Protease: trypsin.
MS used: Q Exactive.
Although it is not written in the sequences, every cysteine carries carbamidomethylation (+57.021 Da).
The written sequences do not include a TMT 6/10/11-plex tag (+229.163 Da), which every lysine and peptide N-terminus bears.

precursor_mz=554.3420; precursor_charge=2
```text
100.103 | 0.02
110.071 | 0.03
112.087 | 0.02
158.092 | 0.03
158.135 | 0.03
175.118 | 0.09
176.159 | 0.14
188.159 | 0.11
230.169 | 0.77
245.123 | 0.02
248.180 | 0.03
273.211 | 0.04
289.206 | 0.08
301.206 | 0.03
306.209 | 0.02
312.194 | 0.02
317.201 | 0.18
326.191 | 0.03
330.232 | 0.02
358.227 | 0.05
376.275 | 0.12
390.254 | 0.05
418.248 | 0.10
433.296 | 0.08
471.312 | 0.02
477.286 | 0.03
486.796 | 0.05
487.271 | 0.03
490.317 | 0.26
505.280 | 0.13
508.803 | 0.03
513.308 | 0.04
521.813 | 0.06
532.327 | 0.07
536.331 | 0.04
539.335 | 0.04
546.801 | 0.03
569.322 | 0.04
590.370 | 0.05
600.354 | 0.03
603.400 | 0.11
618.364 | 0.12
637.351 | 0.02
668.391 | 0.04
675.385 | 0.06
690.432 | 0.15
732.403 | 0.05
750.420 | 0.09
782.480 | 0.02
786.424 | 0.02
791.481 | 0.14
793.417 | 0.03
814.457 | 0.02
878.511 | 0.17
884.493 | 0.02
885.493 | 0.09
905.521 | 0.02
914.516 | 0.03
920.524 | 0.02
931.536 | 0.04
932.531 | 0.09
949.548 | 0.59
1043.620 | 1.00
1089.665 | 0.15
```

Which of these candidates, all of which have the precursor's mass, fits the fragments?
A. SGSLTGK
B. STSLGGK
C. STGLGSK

Answer B: STSLGGK. b and y ions matched to peaks: 6 for A, 12 for B and 6 for C.

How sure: confident, 99%
Ion assignments: 230.169: whole tag, 289.206: a1, 317.201: b1, 376.275: y1, 390.254: a2, 418.248: b2, 433.296: y2, 477.286: a3, 487.271: b3-H2O, 490.317: y3, 505.280: b3, 590.370: a4, 600.354: b4-H2O, 603.400: y4, 618.364: b4, 675.385: b5, 690.432: y5, 732.403: b6, 791.481: y6